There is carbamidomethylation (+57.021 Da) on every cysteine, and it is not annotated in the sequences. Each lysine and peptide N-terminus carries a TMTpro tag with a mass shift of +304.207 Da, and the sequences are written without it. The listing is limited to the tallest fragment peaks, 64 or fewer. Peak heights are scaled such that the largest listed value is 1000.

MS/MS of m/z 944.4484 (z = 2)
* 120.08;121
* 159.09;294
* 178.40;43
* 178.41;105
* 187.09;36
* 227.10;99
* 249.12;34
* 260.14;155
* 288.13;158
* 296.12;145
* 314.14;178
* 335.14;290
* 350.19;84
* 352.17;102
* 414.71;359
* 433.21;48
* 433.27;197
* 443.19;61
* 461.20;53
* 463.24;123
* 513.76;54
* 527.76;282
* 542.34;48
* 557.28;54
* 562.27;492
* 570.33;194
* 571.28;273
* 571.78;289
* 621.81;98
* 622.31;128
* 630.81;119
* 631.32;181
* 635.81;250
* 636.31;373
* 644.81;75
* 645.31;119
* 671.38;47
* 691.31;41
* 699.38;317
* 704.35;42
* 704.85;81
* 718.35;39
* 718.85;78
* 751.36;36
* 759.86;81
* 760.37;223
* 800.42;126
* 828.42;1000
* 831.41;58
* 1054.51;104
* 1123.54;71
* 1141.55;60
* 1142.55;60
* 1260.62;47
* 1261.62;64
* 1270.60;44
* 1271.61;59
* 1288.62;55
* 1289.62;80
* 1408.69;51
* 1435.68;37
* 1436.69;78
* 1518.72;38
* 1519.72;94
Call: QHEEPESFFTWF, 99%
Explained intensity: 70%; Bond coverage: 9 of 11; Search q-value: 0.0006; Precursor neutral mass: 1886.882 Da; Residues the ladder does not order: P5-E6, W11-F12
Explained peaks:
120.08  imm. F
159.09  imm. W
227.10  internal EP
249.12  internal FT
260.14  internal TW-CO
288.13  internal TW
296.12  internal PES-H2O
314.14  internal PES
352.17  y2
433.27  b1
461.20  internal PESF
527.76  b6(2+)
542.34  a2
562.27  b7-H2O(2+)
570.33  b2
571.28  b7(2+)
571.78  b7(2+) M+1
635.81  b8-H2O(2+)
636.31  b8-H2O(2+) M+1
644.81  b8(2+)
671.38  a3
699.38  b3
718.35  b9(2+)
759.86  b10-H2O(2+)
800.42  a4
828.42  b4
1054.51  b6
1123.54  b7-H2O
1141.55  b7
1142.55  b7 M+1
1260.62  a8
1261.62  a8 M+1
1270.60  b8-H2O
1271.61  b8-H2O M+1
1288.62  b8
1289.62  b8 M+1
1435.68  b9
1518.72  b10-H2O

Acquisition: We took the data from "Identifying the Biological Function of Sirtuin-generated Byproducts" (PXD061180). Origin (species): Homo sapiens. Sample details: strain: HCT116; material: cell lysate; extract: soluble fraction after 48-58 °C heat gradient; multiplexed treatments: water control, O-acetyl-ADP-ribose, ADP-ribose, nicotinamide, NAD, AMP (1 mM each). The protease here was trypsin. Mass spectrometer Orbitrap Fusion Lumos, fragmentation HCD.